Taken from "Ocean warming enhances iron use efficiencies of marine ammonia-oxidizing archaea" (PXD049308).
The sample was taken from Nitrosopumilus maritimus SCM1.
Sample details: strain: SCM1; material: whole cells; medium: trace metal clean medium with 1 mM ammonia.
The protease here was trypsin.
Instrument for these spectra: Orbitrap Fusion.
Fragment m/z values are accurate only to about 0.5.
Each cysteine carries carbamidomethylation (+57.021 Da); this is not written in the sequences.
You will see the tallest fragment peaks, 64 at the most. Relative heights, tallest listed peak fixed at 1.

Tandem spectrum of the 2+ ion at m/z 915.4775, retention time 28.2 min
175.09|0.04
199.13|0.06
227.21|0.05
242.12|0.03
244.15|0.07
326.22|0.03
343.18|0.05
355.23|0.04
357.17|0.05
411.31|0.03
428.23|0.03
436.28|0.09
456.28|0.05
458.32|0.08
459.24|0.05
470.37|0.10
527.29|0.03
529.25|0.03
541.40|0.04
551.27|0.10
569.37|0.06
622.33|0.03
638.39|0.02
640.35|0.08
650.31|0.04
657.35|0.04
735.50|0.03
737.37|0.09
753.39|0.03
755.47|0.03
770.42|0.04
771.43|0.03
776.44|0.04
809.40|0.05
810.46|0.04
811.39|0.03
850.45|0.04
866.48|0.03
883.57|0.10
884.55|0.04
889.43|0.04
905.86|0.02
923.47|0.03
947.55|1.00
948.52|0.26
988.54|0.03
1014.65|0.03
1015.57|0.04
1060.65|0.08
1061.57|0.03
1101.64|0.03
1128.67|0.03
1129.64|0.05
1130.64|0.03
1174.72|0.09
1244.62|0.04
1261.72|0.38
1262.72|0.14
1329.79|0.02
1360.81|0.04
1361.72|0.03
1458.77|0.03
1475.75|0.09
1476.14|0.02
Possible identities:
1) IIQDVSNIPISVDTCR 99%
Mods: only the fixed ones | Formula: C77H132N22O27S | Calculated monoisotopic mass: 1828.9353 Da | Precursor error: +2.8 ppm | Matched intensity: 70% | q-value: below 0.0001 | Protein: dihydropteroate synthase (Nmar_1570, A9A5Y8) | Position in protein: 85-100 | Precursor neutral mass: 1828.940 Da | Residues whose order the peaks leave open: T14-C15
Peak labels: 175.09 is y1+, 436.28 is y3+, 551.27 is y4+, 650.31 is y5+, 737.37 is y6+, 850.45 is y7+, 947.55 is y8+, 1060.65 is y9+, 1174.72 is y10+, 1261.72 is y11+, 1360.81 is y12+, 1475.75 is y13+, 227.21 is b2+, 355.23 is b3+, 470.37 is b4+, 569.37 is b5+, 770.42 is b7+, 883.57 is b8+, 1244.62 is y11-NH3+, 1458.77 is y13-NH3+, 638.39 is b6-H2O+, 753.39 is b7-NH3+, 866.48 is b8-NH3+, 541.40 is a5+, 884.55 is b8+ isotope, 948.52 is y8+ isotope, 1061.57 is y9+ isotope, 1262.72 is y11+ isotope, 1361.72 is y12+ isotope